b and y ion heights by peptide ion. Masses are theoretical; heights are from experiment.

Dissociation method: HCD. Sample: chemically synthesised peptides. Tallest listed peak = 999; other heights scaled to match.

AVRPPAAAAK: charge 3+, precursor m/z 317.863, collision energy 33
147.113 999 y1
164.111 230 b3++
171.113 194 b2
212.637 121 b4++
218.150 763 y2
261.163 59 b5++
289.187 341 y3
327.214 830 b3
360.224 255 y4
391.238 108 y8++
424.267 602 b4
431.261 80 y5
440.772 96 y9++
521.319 87 b5
528.314 106 y6
592.357 316 b6
625.367 86 y7
663.394 205 b7
734.431 82 b8

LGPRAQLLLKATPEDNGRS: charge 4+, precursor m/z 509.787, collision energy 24
106.050 21 y1
171.113 273 b2
212.637 5 b4++
217.111 36 y4++
262.151 7 y2
274.625 90 y5++
312.185 132 b6++
319.172 193 y3
368.727 227 b7++
387.672 267 y7++
387.920 5 b11+++
396.539 3 y11+++
421.603 51 b12+++
424.267 10 b4
425.269 163 b8++
433.215 320 y4
438.196 12 y8++
453.954 115 b13+++
471.928 25 y13+++
496.968 169 b14+++
535.310 119 b15+++
537.762 67 y10++
545.858 7 b10++
548.242 585 y5
573.325 10 b16+++
581.377 42 b11++
590.327 15 y16+++
594.304 366 y11++
622.678 999 y17+++
631.901 432 b12++
641.685 863 y18+++
644.366 7 b18+++
650.846 250 y12++
677.285 68 y6
680.427 6 b13++
707.388 112 y13++
736.446 151 b7
744.948 100 b14++
774.338 59 y7
802.462 78 b15++
806.936 5 y15++
849.531 35 b8
875.385 13 y8
946.422 25 y9
962.615 20 b9
1074.517 4 y10

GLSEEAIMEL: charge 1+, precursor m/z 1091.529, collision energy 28
261.145 94 y2
505.269 75 y4
516.230 123 b5
587.267 999 b6
700.351 656 b7
831.392 187 b8
960.434 200 b9

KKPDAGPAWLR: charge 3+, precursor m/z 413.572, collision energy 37
129.102 293 b2++
175.119 470 y1
235.142 6 b4++
257.197 59 b2
288.203 232 y2
321.690 125 y5++
347.698 7 b7++
354.250 7 b3
474.282 660 y3
540.314 17 b5
545.319 999 y4
597.336 114 b6
642.372 332 y5
699.394 111 y6
765.425 7 b8
770.431 78 y7
885.458 56 y8
982.510 14 y9

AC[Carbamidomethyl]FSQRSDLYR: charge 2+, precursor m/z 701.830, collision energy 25
175.119 679 y1
232.075 241 b2
338.182 51 y2
379.143 42 b3
451.266 999 y3
469.246 38 y7++
614.774 44 b10++
653.325 84 y5
952.394 537 b8
1065.478 75 b9
1228.542 42 b10

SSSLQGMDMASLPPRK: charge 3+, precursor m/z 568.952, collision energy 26
147.113 260 y1
175.071 186 b2
249.163 69 y4++
262.103 55 b3
375.187 54 b4
450.260 51 y8++
497.319 999 y4
503.246 55 b5
507.774 71 y9++
573.294 94 y10++
601.805 940 y11++
610.404 80 y5
665.834 903 y12++
697.436 265 y6
722.376 488 y13++
765.892 576 y14++
768.473 163 y7
809.408 67 y15++
1014.540 60 y9

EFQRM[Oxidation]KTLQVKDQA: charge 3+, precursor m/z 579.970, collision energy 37
218.114 221 y2
277.118 152 b2
333.140 174 y3
461.235 855 y4
469.232 381 b7++
525.774 183 b8++
560.304 999 y5
589.316 74 y10++
589.803 226 b9++
639.337 287 b10++
667.366 129 y11++
688.362 370 y6
703.385 78 b11++
708.313 99 b5
760.898 88 b12++
801.446 305 y7
836.408 236 b6
902.494 209 y8

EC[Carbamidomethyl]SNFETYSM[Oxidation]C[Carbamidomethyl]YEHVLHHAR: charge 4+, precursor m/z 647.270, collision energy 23
290.081 157 b2
377.113 36 b3
490.224 53 y11+++
491.155 34 b4
499.768 35 y8++
519.235 352 y12+++
573.589 388 y13+++
581.299 58 y9++
607.272 684 y14+++
650.286 460 y15+++
661.315 254 y10++
699.309 635 y16+++
734.832 345 y11++
737.323 203 y17+++
766.334 536 y18+++
767.266 44 b6
778.348 999 y12++
859.880 423 y13++
868.314 49 b7
910.404 633 y14++
974.925 154 y15++
1048.459 134 y16++

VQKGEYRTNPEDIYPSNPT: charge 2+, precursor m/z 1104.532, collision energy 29
217.118 548 y2
228.134 137 b2
331.161 176 y3
515.246 999 y5
542.293 29 b5
678.309 338 y6
709.339 225 b12++
765.881 270 b13++
791.393 57 y7
847.413 316 b14++
895.939 71 b15++
939.455 119 b16++
990.969 52 y17++
996.477 535 b17++
1045.003 60 b18++
1076.548 194 b9
1132.516 44 y10
1302.644 80 b11
1417.671 508 b12
1530.755 327 b13
1666.771 122 y14
1693.818 848 b14
1991.946 127 b17

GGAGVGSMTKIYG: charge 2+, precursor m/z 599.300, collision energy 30
115.050 31 b2
186.087 275 b3
239.103 899 y2
243.109 999 b4
342.177 512 b5
352.187 48 y3
399.199 58 b6
423.711 54 b10++
480.282 159 y4
486.231 32 b7
581.329 220 y5
617.271 48 b8
712.370 120 y6
718.319 92 b9
799.402 153 y7
846.414 262 b10
856.423 876 y8
955.492 107 y9
959.498 763 b11
1012.513 107 y10